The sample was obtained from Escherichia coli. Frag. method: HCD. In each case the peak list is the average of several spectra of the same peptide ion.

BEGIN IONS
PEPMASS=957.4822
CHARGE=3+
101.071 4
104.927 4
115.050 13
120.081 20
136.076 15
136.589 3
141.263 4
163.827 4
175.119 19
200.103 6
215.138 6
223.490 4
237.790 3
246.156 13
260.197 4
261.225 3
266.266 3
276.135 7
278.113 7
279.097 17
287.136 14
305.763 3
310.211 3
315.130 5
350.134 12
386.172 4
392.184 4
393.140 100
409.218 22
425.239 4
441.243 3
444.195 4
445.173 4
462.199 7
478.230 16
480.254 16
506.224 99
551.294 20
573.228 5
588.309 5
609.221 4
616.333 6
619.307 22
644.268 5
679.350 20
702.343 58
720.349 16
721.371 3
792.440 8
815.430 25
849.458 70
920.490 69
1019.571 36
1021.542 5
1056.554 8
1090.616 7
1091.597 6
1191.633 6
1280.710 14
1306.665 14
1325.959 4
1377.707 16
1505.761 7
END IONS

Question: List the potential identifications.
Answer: [Carbamyl]-AYDLLTLAQGEFQADTAVAGLQAAYAR
Est. probability: 0.99

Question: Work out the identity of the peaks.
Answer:
b3: 393.140
b4: 506.224
y8: 849.458
y9: 920.490
b6-H2O: 702.343
y10: 1019.571
b7-H2O: 815.430
b5: 619.307
y3: 409.218
y6: 679.350
F immonium: 120.081
y5: 551.294
y1: 175.119
YD internal: 279.097
y14: 1377.707
b6: 720.349
a4: 478.230
y4: 480.254
Y immonium: 136.076
y13: 1306.665
b1: 115.050
y2: 246.156
y7: 792.440
y11: 1090.616
b2: 278.113
FQ internal: 276.135
QGEF internal: 462.199
y15: 1505.761
AQ internal: 200.103
y12: 1191.633
LT internal: 215.138
QGE internal: 315.130
y8(2+): 425.239
YDL internal: 392.184
AQGE internal: 386.172
Q immonium: 101.071

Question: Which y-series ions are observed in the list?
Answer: y1, y2, y3, y4, y5, y6, y7, y8, y9, y10, y11, y12, y13, y14 and y15.

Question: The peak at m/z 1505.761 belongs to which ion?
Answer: The peak at m/z 1505.761 is y15: the last 15 residues (QADTAVAGLQAAYAR), charge 1+.

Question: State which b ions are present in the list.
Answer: b1, b2, b3, b4, b5 and b6.

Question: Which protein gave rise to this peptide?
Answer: 2,3-bisphosphoglycerate-independent phosphoglycerate mutase (gpmI, P37689), residues 203 to 229.